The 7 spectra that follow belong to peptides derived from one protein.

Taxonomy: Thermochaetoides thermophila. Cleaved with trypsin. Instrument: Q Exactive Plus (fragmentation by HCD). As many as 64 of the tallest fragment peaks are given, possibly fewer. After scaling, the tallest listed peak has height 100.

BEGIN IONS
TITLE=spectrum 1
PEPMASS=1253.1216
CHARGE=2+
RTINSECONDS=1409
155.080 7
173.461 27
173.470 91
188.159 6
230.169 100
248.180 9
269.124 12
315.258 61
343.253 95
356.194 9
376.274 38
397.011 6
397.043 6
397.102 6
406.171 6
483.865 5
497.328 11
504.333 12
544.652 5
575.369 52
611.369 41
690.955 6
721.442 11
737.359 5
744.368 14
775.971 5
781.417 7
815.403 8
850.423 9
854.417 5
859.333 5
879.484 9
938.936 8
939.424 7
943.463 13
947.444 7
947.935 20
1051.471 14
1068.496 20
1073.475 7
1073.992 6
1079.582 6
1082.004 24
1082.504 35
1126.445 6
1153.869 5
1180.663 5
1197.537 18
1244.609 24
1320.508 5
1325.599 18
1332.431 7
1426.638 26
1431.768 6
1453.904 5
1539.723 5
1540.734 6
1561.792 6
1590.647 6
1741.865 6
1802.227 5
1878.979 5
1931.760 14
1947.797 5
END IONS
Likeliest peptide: (tmt)-IPGNPGNSITQEW(diox)C(cam)DAQK(tmt) [90%]
Peak annotations:
155.080  internal PG
230.169  tag ion
269.124  internal PGN
315.258  a1
343.253  b1
376.274  y1
497.328  b3
504.333  y2
575.369  y3
611.369  b4
850.423  y5
879.484  b7
938.936  y14-18^2
939.424  y14-17^2
947.935  y14^2
1051.471  y6-17
1068.496  y6
1073.475  y17-17^2
1082.004  y17^2
1082.504  y17^2 isotope
1197.537  y7
1244.609  p-17^2
1325.599  y8
1426.638  y9
1539.723  y10
1540.734  y10 isotope

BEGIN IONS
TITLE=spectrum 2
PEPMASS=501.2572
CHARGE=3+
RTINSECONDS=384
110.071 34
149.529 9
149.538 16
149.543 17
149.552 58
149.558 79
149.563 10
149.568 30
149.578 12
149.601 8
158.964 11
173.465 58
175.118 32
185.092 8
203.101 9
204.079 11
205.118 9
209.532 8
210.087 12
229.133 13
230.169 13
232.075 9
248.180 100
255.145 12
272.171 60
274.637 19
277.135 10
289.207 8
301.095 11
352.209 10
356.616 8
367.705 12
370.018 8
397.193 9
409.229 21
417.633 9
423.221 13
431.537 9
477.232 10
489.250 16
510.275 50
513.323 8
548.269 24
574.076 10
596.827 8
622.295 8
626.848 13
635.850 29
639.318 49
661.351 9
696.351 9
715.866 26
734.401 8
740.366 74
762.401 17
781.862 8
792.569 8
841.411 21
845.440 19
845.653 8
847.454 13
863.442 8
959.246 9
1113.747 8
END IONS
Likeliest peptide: (tmt)-AC(cam)SLTTETHPR [99%]
Peak annotations:
110.071  imm(H)
175.118  y1
205.118  y3^2
230.169  tag ion
255.145  y2-17
272.171  y2
409.229  y3
510.275  y4
548.269  b3
622.295  y5-17
639.318  y5
661.351  b4
734.401  a5
740.366  y6
762.401  b5
841.411  y7
845.440  b6-18
863.442  b6

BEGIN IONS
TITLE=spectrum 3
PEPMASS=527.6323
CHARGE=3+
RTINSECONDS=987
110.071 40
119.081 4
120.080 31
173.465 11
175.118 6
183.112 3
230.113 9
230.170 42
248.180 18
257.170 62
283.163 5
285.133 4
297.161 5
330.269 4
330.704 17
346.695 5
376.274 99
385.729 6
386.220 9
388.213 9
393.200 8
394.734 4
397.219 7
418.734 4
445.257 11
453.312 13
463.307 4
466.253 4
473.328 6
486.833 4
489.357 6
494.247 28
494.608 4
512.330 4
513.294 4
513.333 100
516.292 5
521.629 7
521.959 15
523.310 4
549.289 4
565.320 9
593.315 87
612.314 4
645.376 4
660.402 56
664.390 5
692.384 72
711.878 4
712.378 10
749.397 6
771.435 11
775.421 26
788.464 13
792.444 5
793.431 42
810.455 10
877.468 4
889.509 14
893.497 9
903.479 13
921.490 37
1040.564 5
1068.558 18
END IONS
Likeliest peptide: (tmt)-M(diox)TVVTQFHK(tmt) [90%]
Peak annotations:
110.071  imm(H)
120.080  imm(F)
230.113  internal TQ
230.170  tag ion
257.170  y2^2
285.133  internal FH
330.704  y3^2
376.274  y1
386.220  y4-17^2
393.200  b1
394.734  y4^2
445.257  y5^2
466.253  a2
494.247  b2
513.333  y2
521.629  p-18^3
521.959  p-17^3
565.320  a3
593.315  b3
660.402  y3
664.390  a4
692.384  b4
771.435  y4-17
775.421  b5-18
788.464  y4
793.431  b5
889.509  y5
893.497  a6
903.479  b6-18
921.490  b6
1040.564  a7
1068.558  b7

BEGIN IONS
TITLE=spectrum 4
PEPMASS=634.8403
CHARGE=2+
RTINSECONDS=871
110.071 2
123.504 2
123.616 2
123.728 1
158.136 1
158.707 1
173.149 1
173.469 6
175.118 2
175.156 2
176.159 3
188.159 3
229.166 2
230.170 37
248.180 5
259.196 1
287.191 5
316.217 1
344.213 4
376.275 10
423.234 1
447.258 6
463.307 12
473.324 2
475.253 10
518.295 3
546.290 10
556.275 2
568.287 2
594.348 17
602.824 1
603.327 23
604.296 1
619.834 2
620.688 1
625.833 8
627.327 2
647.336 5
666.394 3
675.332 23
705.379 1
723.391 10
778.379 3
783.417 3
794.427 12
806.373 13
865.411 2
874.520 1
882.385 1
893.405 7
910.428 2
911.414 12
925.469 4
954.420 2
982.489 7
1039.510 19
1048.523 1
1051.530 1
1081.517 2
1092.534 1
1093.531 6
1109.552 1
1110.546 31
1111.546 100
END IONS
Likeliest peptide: (tmt)-GGMAQ(deam)MSK(tmt) [99%]
Peak annotations:
230.170  tag ion
259.196  a1
287.191  b1
316.217  a2
344.213  b2
376.275  y1
447.258  a3
463.307  y2
475.253  b3
518.295  a4
546.290  b4
594.348  y3
625.833  p-18^2
647.336  a5
675.332  b5
705.379  y4-18
723.391  y4
778.379  a6
794.427  y5
806.373  b6
865.411  a7
893.405  b7
925.469  y6
982.489  y7

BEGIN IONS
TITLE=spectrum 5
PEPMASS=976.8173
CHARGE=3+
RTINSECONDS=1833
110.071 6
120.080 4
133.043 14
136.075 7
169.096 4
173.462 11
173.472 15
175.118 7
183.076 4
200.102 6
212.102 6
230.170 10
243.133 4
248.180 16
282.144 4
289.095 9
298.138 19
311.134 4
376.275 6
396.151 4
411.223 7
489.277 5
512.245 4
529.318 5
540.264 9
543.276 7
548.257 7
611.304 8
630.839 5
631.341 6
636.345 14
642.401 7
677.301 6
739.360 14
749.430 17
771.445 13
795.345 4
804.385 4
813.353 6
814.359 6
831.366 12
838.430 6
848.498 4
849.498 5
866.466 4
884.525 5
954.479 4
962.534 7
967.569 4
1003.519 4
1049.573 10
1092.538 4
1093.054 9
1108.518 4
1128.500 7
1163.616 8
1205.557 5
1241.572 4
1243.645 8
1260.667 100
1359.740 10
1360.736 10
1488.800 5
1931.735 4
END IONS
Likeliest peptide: GAC(cam)PTTSGVPAEIEAQVPNSNVIFSNIR [99%]
Peak annotations:
120.080  imm(F)
133.043  imm(C(cam))
169.096  internal PA
175.118  y1
200.102  internal AQ
212.102  internal PN
243.133  internal EI
289.095  b3
298.138  internal PAE
411.223  internal PAEI
489.277  y4
512.245  internal PNSNV
540.264  internal PAEIE
543.276  internal PTTSGV
611.304  internal PAEIEA
630.839  y11^2
631.341  y11^2 isotope
636.345  y5
749.430  y6
813.353  b9-18
814.359  b9-18 isotope
831.366  b9
848.498  y7
962.534  y8
1049.573  y9
1128.500  b12
1163.616  y10
1241.572  b13
1243.645  y11-17
1260.667  y11
1359.740  y12
1360.736  y12 isotope

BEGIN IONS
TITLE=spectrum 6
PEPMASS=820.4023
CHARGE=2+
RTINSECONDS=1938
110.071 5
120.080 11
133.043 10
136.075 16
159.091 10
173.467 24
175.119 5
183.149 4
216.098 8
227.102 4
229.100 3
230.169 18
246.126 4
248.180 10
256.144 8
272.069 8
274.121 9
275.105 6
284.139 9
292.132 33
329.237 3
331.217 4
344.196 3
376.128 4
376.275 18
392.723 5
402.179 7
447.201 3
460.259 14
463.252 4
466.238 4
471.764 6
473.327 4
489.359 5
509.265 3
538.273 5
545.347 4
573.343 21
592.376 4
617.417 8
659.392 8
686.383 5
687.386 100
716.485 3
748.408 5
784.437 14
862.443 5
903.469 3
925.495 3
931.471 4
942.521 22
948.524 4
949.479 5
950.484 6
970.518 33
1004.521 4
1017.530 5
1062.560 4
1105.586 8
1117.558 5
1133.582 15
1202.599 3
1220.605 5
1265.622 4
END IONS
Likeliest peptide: (tmt)-TELNPWYSQC(cam)L [99%]
Peak annotations:
133.043  imm(C(cam))
136.075  imm(Y)
159.091  imm(W)
216.098  internal SQ
230.169  tag ion
256.144  internal PW-28
274.121  y2-18
284.139  internal PW
292.132  y2
331.217  b1
376.128  internal SQC(cam)
402.179  y3-18
447.201  internal PWY
460.259  b2
545.347  a3
573.343  b3
659.392  a4
687.386  b4
784.437  b5
942.521  a6
970.518  b6
1105.586  a7
1133.582  b7
1202.599  b8-18
1220.605  b8

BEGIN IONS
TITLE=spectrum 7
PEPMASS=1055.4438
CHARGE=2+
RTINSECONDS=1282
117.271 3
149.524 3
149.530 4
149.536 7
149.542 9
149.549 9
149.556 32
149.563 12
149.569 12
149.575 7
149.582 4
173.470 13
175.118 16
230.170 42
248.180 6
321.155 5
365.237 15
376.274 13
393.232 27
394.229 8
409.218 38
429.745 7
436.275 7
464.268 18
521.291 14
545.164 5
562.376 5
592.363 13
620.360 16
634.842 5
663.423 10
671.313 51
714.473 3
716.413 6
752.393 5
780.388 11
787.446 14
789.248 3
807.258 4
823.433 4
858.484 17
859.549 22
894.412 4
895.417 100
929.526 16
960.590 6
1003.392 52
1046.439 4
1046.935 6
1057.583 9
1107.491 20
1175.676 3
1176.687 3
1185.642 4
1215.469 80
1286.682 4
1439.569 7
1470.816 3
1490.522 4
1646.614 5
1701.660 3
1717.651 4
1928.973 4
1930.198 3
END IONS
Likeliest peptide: (tmt)-YAGVC(cam)DPDGC(cam)DFN(deam)AYR [99%]
Peak annotations:
175.118  y1
230.170  tag ion
321.155  y2-17
365.237  a1
393.232  b1
409.218  y3
436.275  a2
464.268  b2
521.291  b3
545.164  internal PDGC(cam)D
592.363  a4
620.360  b4
671.313  y5
752.393  a5
780.388  b5
895.417  b6
1003.392  y8
1046.439  p-18^2
1046.935  p-17^2
1107.491  b8
1215.469  y10
1439.569  b11
1490.522  y12
1646.614  y14
1701.660  b13
1717.651  y15

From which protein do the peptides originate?
Glucanase (CTHT_0031000, G0S477, Chaetomium thermophilum).

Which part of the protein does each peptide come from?
ACSLTTETHPR (21-31), YAGVCDPDGCDFNAYR (271-286), MTVVTQFHK (305-313), IPGNPGNSITQEWCDAQK (340-357), GGMAQMSK (370-377), GACPTTSGVPAEIEAQVPNSNVIFSNIR (417-444), TELNPWYSQCL (520-530).

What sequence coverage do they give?
19%, that is 101 of 530 residues.